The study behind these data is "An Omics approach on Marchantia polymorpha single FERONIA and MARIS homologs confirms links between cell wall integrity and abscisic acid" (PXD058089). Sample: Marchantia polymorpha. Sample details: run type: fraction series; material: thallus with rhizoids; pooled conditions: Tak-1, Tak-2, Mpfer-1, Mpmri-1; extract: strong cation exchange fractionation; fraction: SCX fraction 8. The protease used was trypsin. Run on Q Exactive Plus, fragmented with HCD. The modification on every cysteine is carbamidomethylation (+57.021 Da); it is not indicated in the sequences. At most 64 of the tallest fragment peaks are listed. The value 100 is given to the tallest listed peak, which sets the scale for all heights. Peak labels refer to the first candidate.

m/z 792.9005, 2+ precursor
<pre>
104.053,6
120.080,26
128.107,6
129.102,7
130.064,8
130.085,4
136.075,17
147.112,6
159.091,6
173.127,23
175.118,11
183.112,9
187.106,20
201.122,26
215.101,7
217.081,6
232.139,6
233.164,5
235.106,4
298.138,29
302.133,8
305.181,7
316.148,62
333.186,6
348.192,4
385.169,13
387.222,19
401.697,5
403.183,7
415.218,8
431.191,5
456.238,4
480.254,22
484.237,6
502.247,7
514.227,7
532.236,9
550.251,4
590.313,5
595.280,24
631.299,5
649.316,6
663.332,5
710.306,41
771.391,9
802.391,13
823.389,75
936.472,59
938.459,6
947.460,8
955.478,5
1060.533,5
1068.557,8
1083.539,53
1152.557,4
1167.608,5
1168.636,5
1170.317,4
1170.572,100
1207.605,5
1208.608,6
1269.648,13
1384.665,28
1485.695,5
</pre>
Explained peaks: 120.080 [immonium F], 173.127 [a2], 175.118 [y1], 183.112 [b2-H2O], 187.106 [int. VS], 201.122 [b2], 215.101 [int. DV], 217.081 [int. TD], 232.139 [y2], 235.106 [int. SF], 298.138 [b3-H2O], 302.133 [int. DVS], 316.148 [b3], 333.186 [y3], 348.192 [int. SFI], 387.222 [a4], 403.183 [int. TDVS], 415.218 [b4], 480.254 [y4], 484.237 [b5-H2O], 502.247 [b5], 595.280 [y5], 631.299 [b6-H2O], 649.316 [b6], 710.306 [y6], 823.389 [y7], 936.472 [y8], 1083.539 [y9], 1152.557 [y10-H2O], 1170.572 [y10], 1269.648 [y11], 1384.665 [y12]
Plausible peptides:
1. VTDVSFILDDFTGR 99%
Modified residues: none
Mass error: +2.1 ppm
Explained intensity: 77%
Cleavages seen: 12 of 13
Order not shown by the fragments: V1-T2